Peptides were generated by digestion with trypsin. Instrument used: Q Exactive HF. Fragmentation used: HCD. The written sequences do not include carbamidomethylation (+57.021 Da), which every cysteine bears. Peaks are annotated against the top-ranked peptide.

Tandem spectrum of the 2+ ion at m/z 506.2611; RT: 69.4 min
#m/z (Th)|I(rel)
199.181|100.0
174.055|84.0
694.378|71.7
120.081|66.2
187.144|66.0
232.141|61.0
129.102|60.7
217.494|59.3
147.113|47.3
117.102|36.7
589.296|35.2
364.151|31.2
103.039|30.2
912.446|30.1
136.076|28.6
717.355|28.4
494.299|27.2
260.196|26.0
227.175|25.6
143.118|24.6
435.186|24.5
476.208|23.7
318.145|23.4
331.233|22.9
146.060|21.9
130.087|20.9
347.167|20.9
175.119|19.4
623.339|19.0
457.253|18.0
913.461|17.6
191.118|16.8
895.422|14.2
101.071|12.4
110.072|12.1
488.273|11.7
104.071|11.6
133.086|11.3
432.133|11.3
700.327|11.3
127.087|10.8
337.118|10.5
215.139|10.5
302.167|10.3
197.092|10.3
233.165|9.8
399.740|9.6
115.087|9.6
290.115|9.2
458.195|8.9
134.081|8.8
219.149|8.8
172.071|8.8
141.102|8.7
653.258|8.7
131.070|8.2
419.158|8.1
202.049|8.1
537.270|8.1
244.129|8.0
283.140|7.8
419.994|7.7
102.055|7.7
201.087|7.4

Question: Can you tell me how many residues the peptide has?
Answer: The peptide has 8 residues.

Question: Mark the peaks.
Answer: 102.06: immonium E | 129.10: y1-18 | 130.09: y1-17 | 136.08: immonium Y | 147.11: y1 | 260.20: y2 | 318.15: b2 | 331.23: y3 | 364.15: internal AEY | 419.16: internal W(+31.99)AE | 435.19: internal AEYA | 494.30: y4 | 623.34: y5 | 694.38: y6 | 895.42: y7-17 | 912.45: y7

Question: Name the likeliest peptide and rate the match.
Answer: {"VW(+31.99)AEYALK": 0.90}

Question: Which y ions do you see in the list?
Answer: y1, y2, y3, y4, y5, y6 and y7.

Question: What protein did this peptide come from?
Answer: Pre-mRNA-processing-splicing factor 8 (PRPF8, Q6P2Q9), residues 1385 to 1392.

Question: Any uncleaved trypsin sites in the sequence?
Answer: No missed sites.

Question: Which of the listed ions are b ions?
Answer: b2.